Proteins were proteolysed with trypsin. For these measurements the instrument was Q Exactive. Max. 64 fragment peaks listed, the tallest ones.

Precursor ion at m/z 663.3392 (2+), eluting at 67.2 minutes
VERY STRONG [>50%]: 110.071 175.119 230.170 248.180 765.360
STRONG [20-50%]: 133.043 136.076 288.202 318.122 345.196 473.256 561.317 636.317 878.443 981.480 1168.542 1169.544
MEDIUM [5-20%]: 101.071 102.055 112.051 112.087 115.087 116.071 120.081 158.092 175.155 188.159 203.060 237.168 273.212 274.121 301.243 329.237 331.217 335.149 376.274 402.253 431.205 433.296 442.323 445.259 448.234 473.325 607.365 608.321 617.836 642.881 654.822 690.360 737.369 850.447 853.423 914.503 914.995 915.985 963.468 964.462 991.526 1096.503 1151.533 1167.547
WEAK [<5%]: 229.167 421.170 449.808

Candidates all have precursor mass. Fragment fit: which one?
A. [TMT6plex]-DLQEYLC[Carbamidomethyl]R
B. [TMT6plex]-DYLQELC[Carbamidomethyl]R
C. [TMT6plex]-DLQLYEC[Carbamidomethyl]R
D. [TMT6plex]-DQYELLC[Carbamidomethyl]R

D, [TMT6plex]-DQYELLC[Carbamidomethyl]R.

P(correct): 99%
Interpreted peaks: 101.071 (imm. Q); 102.055 (imm. E); 112.087 (imm. R-NH3); 133.043 (imm. C(cam)); 136.076 (imm. Y); 158.092 (y1-NH3); 175.119 (y1); 230.170 (intact tag); 274.121 (internal-LC[Carbamidomethyl]); 318.122 (y2-NH3); 335.149 (y2); 345.196 (b1); 421.170 (internal-QYE); 431.205 (y3-NH3); 445.259 (a2); 448.234 (y3); 473.256 (b2); 561.317 (y4); 608.321 (a3); 636.317 (b3); 654.822 (precursor-NH3++); 690.360 (y5); 737.369 (a4); 765.360 (b4); 850.447 (a5); 853.423 (y6); 878.443 (b5); 963.468 (y7-H2O); 964.462 (y7-NH3); 981.480 (y7); 991.526 (b6)